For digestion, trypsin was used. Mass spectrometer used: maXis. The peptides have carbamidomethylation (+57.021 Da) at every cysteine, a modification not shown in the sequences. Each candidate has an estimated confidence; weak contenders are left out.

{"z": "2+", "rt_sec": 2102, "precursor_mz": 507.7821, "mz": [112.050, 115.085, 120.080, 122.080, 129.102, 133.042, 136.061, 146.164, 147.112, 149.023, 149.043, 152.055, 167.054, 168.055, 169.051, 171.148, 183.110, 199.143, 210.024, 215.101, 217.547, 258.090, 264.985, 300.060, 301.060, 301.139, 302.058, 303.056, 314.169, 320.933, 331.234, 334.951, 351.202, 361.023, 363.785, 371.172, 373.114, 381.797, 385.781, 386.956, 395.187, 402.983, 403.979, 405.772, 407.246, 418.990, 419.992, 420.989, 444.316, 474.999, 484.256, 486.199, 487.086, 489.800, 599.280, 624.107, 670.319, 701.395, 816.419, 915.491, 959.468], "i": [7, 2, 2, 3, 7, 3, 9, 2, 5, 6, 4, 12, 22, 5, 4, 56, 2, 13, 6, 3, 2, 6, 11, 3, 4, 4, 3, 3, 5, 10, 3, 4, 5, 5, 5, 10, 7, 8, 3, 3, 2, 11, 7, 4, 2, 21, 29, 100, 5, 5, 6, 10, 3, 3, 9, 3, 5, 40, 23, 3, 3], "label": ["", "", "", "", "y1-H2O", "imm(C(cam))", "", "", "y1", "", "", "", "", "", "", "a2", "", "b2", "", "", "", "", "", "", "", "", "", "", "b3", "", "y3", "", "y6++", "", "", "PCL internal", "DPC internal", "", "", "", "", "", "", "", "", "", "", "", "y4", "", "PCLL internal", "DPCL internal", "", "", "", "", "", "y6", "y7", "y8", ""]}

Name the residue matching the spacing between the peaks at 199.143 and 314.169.
The spacing of 115.026 matches aspartate (D), whose residue mass is 115.027.

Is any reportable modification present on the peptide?
No, none.

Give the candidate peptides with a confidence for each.
VVDPCLLAK
Estimated probability: 0.99